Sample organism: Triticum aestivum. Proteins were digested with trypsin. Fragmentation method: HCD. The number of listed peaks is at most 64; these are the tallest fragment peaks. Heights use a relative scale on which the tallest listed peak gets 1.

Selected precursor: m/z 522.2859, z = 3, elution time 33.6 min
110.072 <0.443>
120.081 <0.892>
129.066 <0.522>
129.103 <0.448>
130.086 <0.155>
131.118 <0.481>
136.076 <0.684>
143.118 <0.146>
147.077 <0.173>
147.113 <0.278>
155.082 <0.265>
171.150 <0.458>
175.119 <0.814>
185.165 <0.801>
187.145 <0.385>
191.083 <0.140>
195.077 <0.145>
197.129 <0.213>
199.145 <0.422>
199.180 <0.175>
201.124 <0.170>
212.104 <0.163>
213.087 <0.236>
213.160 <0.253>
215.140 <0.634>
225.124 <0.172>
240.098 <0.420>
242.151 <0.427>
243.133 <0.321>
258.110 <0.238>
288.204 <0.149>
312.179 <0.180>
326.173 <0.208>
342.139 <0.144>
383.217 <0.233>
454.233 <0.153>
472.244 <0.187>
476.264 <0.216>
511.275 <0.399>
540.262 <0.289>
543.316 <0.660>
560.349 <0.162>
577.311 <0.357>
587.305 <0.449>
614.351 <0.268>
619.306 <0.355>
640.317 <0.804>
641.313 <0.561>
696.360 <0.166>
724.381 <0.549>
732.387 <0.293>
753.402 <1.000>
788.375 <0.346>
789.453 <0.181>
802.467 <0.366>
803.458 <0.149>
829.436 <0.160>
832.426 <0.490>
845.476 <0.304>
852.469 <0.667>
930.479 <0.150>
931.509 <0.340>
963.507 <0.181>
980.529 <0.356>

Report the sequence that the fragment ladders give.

The neutral mass is 1563.836 Da for the 3+ precursor at m/z 522.2859.

y ions, from the C-terminus, starting at water plus a proton (19.018):
y1 175.119: +156.101 = R
y2 312.179: +137.060 = H
y3 383.217: +71.038 = A
y4 511.275: +128.058 = Q
y5 640.317: +129.042 = E
y6 753.402: +113.085 = L/I
y7 852.469: +99.067 = V
y8 980.529: +128.060 = Q
MH+ exceeds the last y ion by 584.31, corresponding to a gap that this step does not resolve

From the N-terminus, the b series, with one proton (1.007) as its origin:
b2 242.151: +241.144 = tentatively L/I + Q, order unknown
b4 472.244: +230.093 = tentatively E + T, or M + V, order unknown

The complement of y 980.529 lies 113.08 from b 472.244: L/I

What the steps support is [gap 241.144][gap 230.093]LQVLEQAHR; they leave the rest open. L stands for leucine or isoleucine, which have the same mass.

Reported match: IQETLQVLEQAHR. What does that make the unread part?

- IQ: calculated 241.143, observed 241.144
- ET: calculated 230.090, observed 230.093
Whole peptide: calculated 1563.837 Da, measured 1563.836.

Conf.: 0.99
Ion assignments: {"imm H": 110.072, "y1+": 175.119, "b2-NH3+": 225.124, "b2+": 242.151, "y2+": 312.179, "y3+": 383.217, "b4-H2O+": 454.233, "b4+": 472.244, "y4+": 511.275, "y5+": 640.317, "b6-NH3+": 696.360, "y6+": 753.402, "y7+": 852.469, "y8-NH3+": 963.507, "y8+": 980.529}